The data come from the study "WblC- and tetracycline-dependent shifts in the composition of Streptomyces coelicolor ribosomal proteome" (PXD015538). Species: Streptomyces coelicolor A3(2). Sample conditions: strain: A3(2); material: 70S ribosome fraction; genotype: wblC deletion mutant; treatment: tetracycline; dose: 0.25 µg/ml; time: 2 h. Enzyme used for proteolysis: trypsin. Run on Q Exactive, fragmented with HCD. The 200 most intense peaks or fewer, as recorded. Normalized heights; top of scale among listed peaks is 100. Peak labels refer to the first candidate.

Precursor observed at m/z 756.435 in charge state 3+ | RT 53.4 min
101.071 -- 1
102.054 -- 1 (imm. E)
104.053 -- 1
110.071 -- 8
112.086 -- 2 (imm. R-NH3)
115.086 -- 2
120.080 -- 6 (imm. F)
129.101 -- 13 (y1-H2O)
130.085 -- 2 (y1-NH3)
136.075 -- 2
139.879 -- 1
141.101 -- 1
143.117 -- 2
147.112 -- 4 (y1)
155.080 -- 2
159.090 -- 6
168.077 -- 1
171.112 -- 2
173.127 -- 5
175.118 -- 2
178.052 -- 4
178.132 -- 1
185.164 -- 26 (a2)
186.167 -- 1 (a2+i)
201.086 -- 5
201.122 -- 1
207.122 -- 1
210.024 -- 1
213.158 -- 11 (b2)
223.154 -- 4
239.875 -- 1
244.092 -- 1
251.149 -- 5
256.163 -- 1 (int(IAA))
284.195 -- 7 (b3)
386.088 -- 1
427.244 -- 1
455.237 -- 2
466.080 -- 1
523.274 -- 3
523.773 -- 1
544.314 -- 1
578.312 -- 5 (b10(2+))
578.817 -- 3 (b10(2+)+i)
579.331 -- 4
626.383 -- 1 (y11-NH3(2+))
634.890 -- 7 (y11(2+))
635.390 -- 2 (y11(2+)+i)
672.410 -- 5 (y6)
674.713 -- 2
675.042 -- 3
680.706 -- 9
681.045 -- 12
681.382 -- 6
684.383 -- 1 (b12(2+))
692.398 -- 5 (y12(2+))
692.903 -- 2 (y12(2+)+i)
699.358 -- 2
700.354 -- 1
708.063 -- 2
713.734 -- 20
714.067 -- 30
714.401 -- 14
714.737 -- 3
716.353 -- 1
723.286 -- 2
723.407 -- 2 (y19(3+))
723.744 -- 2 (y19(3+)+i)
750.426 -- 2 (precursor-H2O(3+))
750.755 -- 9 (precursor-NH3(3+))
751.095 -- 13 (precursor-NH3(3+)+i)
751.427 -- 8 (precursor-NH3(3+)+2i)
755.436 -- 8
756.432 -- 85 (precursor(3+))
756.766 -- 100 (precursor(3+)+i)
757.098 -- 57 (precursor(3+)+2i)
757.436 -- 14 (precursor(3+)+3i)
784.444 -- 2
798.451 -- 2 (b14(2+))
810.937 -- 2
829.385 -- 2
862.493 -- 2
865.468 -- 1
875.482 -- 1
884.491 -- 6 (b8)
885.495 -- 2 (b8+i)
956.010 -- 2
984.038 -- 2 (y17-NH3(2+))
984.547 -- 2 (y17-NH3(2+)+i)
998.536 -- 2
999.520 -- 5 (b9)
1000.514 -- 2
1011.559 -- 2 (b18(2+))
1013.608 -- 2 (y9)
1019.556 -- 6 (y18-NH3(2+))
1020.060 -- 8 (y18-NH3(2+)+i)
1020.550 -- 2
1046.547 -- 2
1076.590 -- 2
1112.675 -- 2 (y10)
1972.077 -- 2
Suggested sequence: VIAAFPREDRVLVEGVNRVK, probability 99%
PTMs: none | Elemental formula: C101H171N31O28 | Monoisotopic mass: 2266.2910 Da | Matched intensity: 67% | Backbone bonds with an ion: 11 of 19 | From protein: Large ribosomal subunit protein uL24 (rplX, Q9L0C9) | Organism: Streptomyces coelicolor | Measured neutral mass: 2266.283 Da